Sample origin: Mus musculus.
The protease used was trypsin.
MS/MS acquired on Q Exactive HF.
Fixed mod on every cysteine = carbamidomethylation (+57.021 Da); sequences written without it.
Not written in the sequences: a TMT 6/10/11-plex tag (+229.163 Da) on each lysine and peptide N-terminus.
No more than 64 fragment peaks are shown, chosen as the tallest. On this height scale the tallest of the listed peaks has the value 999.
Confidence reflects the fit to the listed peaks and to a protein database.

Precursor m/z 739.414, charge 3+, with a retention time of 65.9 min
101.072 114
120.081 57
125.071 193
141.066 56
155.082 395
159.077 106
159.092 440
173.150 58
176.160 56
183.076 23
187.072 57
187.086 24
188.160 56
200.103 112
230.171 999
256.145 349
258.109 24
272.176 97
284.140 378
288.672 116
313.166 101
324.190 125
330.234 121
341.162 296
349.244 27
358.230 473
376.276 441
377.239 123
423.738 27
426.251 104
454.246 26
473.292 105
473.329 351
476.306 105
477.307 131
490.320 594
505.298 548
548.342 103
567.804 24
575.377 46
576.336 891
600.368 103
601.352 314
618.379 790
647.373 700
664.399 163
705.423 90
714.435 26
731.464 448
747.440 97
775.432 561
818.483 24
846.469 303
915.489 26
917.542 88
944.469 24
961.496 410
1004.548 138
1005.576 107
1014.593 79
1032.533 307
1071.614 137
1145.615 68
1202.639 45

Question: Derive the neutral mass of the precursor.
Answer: Applying (m/z − 1.00728) × 3 yields 2215.220 Da.

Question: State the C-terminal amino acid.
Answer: Lysine (K).

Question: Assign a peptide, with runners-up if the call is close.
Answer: QFAAQAN[Deamidated]AIGPWIQNK - almost certain, 99%

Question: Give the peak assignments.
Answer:
imm. Q: 101.072
imm. F: 120.081
internal-GP: 155.082
internal-AN[Deamidated]-CO: 159.077
imm. W: 159.092
internal-AN[Deamidated]: 187.072
internal-AQ: 200.103
cleaved tag: 230.171
internal-PW-CO: 256.145
internal-AN[Deamidated]A: 258.109
internal-PW: 284.140
a1: 330.234
internal-GPW: 341.162
b1: 358.230
y1: 376.276
internal-IGPW: 454.246
y2-NH3: 473.292
a2: 477.307
y2: 490.320
b2: 505.298
a3: 548.342
b3: 576.336
y3-H2O: 600.368
y3-NH3: 601.352
y3: 618.379
b4: 647.373
y4-NH3: 714.435
y4: 731.464
a5: 747.440
b5: 775.432
b6: 846.469
y5: 917.542
b7-NH3: 944.469
b7: 961.496
y6: 1014.593
b8: 1032.533
y7: 1071.614
b9: 1145.615
b10: 1202.639

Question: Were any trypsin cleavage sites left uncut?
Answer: No missed cleavages.